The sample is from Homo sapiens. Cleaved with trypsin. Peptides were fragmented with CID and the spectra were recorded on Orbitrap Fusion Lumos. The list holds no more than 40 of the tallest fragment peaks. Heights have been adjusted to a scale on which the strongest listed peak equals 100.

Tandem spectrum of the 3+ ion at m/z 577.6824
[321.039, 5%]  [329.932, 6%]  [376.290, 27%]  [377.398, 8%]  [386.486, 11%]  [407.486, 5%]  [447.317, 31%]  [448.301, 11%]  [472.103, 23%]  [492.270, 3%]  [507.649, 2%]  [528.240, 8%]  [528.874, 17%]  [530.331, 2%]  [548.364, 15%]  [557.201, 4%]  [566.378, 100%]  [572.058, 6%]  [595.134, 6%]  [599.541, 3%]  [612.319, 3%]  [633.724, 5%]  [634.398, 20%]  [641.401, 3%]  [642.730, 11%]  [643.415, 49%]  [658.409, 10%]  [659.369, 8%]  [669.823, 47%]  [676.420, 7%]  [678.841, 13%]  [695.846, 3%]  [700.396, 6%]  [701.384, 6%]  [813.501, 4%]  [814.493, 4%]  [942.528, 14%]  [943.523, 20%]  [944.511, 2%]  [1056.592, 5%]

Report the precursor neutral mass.
1730.025 Da. Working: subtract the proton mass 1.00728 from the m/z, then multiply by 3.

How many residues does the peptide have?
11 residues long.

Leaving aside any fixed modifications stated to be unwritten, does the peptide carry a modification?
Yes. Present: a TMT 6/10/11-plex tag on the N-terminus and a TMT 6/10/11-plex tag on K11.

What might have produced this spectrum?
[+229.1629]-EELVLELQTAK[+229.1629] (high, 99%)

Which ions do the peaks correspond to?
376.29 y1, 447.32 y2, 548.36 y3, 658.41 y4-H2O, 676.42 y4, 700.40 b4, 813.50 b5, 814.49 b5+i, 942.53 b6

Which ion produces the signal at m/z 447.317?
The peak at m/z 447.317 belongs to y2, i.e. the last 2 residues (AK), charge 1+.

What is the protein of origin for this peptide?
Chromosome-associated kinesin KIF4A (KIF4A, O95239), residues 576 to 586.

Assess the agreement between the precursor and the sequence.
Computed m/z 577.6817, giving +1.3 ppm error.